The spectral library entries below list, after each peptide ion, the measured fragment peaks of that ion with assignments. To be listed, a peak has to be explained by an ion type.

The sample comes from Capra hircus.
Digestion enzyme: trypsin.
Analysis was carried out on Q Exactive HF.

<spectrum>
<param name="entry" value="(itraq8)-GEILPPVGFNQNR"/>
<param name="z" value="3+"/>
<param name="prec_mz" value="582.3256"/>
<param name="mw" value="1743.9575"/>
<mass>112.087 158.093 167.118 169.133 175.119 195.113 197.129 205.098 243.111 254.151 272.136 289.164 294.182 362.231 417.221 463.279 466.242 491.273 514.239 514.768 531.263 576.363 604.357 678.333 689.451 717.443 718.320 735.353 834.421 914.455 931.475 1011.504 1028.523</mass>
<abundance>31 37 30 250 149 45 65 27 48 53 33 28 30 159 29 166 104 999 27 122 87 173 619 57 47 253 34 467 235 67 441 41 213</abundance>
<assignment>"imm. R-NH3" "y1-NH3" "int PP-CO" "int PV-CO" "y1" "int PP" "int PV" "int GF" "int NQ" "int PVG" "y2-NH3" "y2" "int PPV" "b1" "y3" "a2" "y8(2+)" "b2" "y4-NH3" "y9(2+)" "y4" "a3" "b3" "y5" "a4" "b4" "y6-NH3" "y6" "y7" "y8-NH3" "y8" "y9-NH3" "y9"</assignment>
</spectrum>
Match confidence: confident, 99%

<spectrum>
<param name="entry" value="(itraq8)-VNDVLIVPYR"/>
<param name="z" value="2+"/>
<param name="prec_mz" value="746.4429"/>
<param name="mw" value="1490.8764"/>
<mass>112.087 158.093 175.119 329.146 404.278 418.209 435.234 534.307 633.346 732.419 760.477 845.502 859.541 1088.608</mass>
<abundance>221 159 999 183 167 263 255 130 303 157 151 158 399 258</abundance>
<assignment>"imm. R-NH3" "y1-NH3" "y1" "int NDV" "b1" "y3-NH3" "y3" "y4" "b3" "b4" "y6" "b5" "y7" "y9"</assignment>
</spectrum>
Match confidence: confident, 99%

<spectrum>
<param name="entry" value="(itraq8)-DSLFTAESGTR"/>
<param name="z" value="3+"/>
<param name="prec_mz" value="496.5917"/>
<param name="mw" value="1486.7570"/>
<mass>102.055 112.087 131.081 145.098 155.081 158.093 159.078 173.092 175.119 201.087 221.129 231.113 246.108 249.124 259.140 316.162 333.188 402.211 403.194 479.273 489.257 507.267 531.251 532.241 549.263 592.357 602.345 703.336 721.347 767.420 868.419</mass>
<abundance>104 54 38 242 66 160 38 201 271 68 67 118 39 50 96 87 134 62 100 260 429 999 123 48 403 311 234 49 433 109 120</abundance>
<assignment>"imm. E" "imm. R-NH3" "int GT-CO" "int TA-CO" "int TA-H2O" "y1-NH3" "int GT" "int TA" "y1" "int AE" "int FT-CO" "int FT-H2O" "int SGT" "int FT" "y2-NH3" "y3-NH3" "y3" "y4-H2O" "y4-NH3" "a2" "b2-H2O" "b2" "y5-H2O" "y5-NH3" "y5" "a3" "b3-H2O" "y7-H2O" "y7" "b4" "y8"</assignment>
</spectrum>
Match confidence: confident, 99%

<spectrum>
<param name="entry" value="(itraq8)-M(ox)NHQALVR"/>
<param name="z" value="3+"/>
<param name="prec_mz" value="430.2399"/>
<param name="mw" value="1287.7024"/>
<mass>101.071 110.071 112.087 158.093 175.119 185.128 200.103 257.161 266.125 274.188 313.187 352.178 370.247 387.272 416.208 441.286 452.244 458.308 566.288 569.342 586.368 723.423</mass>
<abundance>140 999 44 76 374 53 53 103 31 59 75 53 32 77 39 30 94 402 61 138 267 38</abundance>
<assignment>"imm. Q" "imm. H" "imm. R-NH3" "y1-NH3" "y1" "int AL" "int QA" "y2-NH3" "int HQ" "y2" "int QAL" "b3(2+)" "y3-NH3" "y3" "b4(2+)" "y4-NH3" "b1" "y4" "b2" "y5-NH3" "y5" "y6"</assignment>
</spectrum>
Match confidence: confident, 99%

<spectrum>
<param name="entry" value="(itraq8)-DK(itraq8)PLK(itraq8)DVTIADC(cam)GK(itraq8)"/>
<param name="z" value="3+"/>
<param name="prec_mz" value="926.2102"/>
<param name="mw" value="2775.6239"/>
<mass>305.208 420.236 426.770 451.315 508.336 668.367 747.980 758.468 783.387 805.500 824.540 852.534 854.424 855.026 896.556 905.566 967.509 1055.148 1062.681 1068.569 1167.628 1282.662</mass>
<abundance>367 999 121 171 198 473 102 136 191 413 108 342 329 100 158 93 141 64 72 193 145 70</abundance>
<assignment>"tag ion" "b1" "b2(2+)" "y1" "y2" "y3" "b5(2+)" "int PLK(itraq8)D" "y4" "b6(2+)" "a2" "b2" "y5" "b7(2+)" "b8-H2O(2+)" "b8(2+)" "y6" "b11(2+)" "b4" "y7" "y8" "y9"</assignment>
</spectrum>
Match confidence: confident, 99%